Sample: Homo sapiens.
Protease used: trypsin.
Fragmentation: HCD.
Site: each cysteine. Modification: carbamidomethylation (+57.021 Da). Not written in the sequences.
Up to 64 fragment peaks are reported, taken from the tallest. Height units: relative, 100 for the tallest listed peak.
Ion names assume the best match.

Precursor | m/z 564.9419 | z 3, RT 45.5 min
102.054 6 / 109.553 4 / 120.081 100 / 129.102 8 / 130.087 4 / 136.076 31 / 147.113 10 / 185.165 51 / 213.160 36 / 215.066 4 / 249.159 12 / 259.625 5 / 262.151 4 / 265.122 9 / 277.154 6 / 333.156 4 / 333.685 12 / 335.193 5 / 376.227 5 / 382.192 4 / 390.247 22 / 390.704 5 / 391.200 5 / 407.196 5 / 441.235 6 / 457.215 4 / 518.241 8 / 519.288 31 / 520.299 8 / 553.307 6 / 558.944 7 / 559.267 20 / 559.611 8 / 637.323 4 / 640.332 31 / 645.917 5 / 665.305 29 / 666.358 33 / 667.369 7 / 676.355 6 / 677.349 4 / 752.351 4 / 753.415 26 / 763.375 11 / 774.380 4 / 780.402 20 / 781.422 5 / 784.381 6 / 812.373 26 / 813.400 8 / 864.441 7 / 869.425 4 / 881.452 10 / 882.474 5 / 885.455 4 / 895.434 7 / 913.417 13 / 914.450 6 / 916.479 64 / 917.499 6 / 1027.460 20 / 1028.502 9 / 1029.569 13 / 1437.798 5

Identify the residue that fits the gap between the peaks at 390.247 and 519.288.
Observed difference: 129.041. Matching residue: glutamate (E). Residue mass: 129.043.

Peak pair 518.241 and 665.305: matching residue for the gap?
The distance between the peaks is 147.064, which fits the residue mass of phenylalanine (F), 147.068.

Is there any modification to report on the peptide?
Yes, specifically acetylation on the N-terminus.

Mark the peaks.
147.113  y1 +K
390.247  y3 +SR
519.288  y4 +E
666.358  y5 +F
333.685  y5^2
780.402  y6 +N
390.704  y6^2
881.452  y7 +T
215.066  b2 +[Acetyl]-DG
518.241  b4 +FR
259.625  b4^2
665.305  b5 +F
333.156  b5^2
812.373  b6 +F
913.417  b7 +T
457.215  b7^2
1027.460  b8 +N
129.102  y1-18
130.087  y1-17
763.375  y6-17
382.192  y6-17^2
784.381  a6
558.944  precursor-18^3
559.267  precursor-17^3
102.054  Imm-E
120.081  Imm-F

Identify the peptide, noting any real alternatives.
[Acetyl]-DGFRFFTNFESRK, 99%

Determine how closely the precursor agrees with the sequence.
The error is -1.0 ppm, given a calculated m/z of 564.9425.

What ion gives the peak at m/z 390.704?
m/z 390.704 is y6^2: the last 6 residues (NFESRK), charge 2+.